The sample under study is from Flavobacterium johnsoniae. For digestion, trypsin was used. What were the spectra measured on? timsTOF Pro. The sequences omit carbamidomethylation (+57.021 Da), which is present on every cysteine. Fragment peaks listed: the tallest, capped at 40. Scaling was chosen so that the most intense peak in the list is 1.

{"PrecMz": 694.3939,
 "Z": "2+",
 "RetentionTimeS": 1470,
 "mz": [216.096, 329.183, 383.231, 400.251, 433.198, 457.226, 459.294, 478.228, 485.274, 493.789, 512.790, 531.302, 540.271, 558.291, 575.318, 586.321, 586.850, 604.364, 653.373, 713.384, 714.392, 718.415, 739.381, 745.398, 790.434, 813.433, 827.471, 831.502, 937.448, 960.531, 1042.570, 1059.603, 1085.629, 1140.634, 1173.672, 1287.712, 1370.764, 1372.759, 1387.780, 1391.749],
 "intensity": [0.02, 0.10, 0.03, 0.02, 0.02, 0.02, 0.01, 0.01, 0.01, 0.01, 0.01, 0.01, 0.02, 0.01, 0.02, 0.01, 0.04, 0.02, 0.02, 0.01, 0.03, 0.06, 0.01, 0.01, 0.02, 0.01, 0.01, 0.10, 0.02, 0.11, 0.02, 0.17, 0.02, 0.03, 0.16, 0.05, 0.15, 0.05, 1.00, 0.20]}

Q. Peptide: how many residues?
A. Number of residues: 12.

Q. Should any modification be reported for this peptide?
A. No, none.

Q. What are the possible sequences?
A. TNIVELNKEVTK (very strong)

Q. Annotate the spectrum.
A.
y5 604.364
y6 718.415
y7 831.502
y8 960.531
y9 1059.603
y10^2+ 586.850
b2 216.096
b3 329.183
b10 1140.634
y9-NH3 1042.570
b5-NH3 540.271
prec 1387.780
int ELNK 485.274